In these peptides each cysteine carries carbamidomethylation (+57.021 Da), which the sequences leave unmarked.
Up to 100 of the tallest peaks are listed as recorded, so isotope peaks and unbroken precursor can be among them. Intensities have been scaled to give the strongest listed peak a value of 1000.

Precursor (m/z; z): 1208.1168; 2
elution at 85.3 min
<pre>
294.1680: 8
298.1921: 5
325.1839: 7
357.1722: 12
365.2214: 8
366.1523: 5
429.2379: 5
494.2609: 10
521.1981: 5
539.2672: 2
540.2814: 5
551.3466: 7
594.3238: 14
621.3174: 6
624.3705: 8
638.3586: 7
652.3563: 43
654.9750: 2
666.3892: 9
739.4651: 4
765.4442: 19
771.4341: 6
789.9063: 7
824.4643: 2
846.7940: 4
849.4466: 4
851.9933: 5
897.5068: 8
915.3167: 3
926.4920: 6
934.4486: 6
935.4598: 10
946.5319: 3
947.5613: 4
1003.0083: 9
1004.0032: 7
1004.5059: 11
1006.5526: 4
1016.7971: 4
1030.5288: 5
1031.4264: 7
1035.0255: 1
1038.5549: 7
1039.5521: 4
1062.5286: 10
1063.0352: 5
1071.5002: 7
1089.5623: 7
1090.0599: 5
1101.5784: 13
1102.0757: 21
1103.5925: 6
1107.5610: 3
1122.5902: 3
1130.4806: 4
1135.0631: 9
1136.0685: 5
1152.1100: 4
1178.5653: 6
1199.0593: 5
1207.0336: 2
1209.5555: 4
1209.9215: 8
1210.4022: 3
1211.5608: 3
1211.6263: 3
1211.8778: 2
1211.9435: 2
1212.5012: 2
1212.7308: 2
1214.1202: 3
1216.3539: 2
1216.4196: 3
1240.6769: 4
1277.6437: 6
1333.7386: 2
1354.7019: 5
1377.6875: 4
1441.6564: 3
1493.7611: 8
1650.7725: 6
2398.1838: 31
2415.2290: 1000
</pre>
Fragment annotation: 365.22 = y3+, 494.26 = y4+, 624.37 = a7+, 652.36 = b7+, 765.44 = b8+, 934.45 = y8+, 1003.01 = y18++, 1038.55 = b10+, 1039.55 = b10+ isotope, 1062.53 = y9+, 1135.06 = b21++, 1377.69 = y12+, 1650.77 = y14+
Peptide matches:
- DVPVGAIICITVDKPEDVEAFK: 0.60

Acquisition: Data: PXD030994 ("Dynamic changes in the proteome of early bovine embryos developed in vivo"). Sample: Bos taurus. Recorded for this sample: strain: Holstein (donor dams); material: pooled embryos; setting: developed in vivo; time: 8-12 cell stage. Proteolytic enzyme: trypsin. Mass spectrometer: timsTOF Pro.